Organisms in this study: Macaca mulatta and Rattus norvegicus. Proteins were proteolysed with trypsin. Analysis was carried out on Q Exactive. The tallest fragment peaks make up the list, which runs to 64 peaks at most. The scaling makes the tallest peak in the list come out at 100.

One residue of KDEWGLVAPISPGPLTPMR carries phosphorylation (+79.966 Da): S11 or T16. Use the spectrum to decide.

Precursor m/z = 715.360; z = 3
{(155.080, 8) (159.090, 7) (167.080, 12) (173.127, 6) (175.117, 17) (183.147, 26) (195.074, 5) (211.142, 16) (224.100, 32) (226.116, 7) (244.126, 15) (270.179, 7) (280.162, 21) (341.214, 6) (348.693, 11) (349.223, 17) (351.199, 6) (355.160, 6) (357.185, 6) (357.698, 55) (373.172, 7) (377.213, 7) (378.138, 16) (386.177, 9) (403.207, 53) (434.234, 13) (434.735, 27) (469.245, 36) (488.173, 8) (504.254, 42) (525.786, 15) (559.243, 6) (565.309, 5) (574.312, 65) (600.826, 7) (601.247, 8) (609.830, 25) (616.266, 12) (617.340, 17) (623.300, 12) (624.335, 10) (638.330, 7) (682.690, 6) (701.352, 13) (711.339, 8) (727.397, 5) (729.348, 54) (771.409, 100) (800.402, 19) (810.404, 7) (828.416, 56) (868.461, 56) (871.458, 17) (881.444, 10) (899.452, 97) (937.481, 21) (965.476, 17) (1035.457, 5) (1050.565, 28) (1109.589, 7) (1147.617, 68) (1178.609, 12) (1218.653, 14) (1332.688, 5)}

The site of modification is S11; the peptide is KDEWGLVAPIS[Phospho]PGPLTPMR. Fits S11, not T16: y6++ at 357.698, y7 at 771.409 and y8 at 868.461.

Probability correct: 99%
Labelled peaks: 155.080: int. PG, 159.090: Imm-W, 175.117: y1, 183.147: int. PI-CO, 211.142: int. PI, 226.116: b2-H2O, 244.126: b2, 270.179: int. GLV, 341.214: int. GLVA, 348.693: y6-H2O++, 355.160: b3-H2O, 357.698: y6++, 373.172: b3, 378.138: int. PIS[Phospho], 386.177: y3-NH3, 403.207: y3, 434.735: y8++, 469.245: y9-H3PO4++, 488.173: int. DEWG, 504.254: y4, 525.786: y10-H3PO4++, 559.243: b4, 574.312: y11-H3PO4++, 609.830: y12-H3PO4++, 616.266: b5, 617.340: y5, 623.300: y11++, 638.330: b12-H3PO4++, 682.690: prec-H3PO4+++, 701.352: a6, 711.339: b6-H2O, 729.348: b6, 771.409: y7, 810.404: b7-H2O, 828.416: b7, 868.461: y8, 871.458: a8, 881.444: b8-H2O, 899.452: b8, 937.481: y9-H3PO4, 1035.457: y9, 1050.565: y10-H3PO4, 1109.589: b10, 1147.617: y11-H3PO4, 1178.609: b11-H3PO4, 1218.653: y12-H3PO4, 1332.688: b13-H3PO4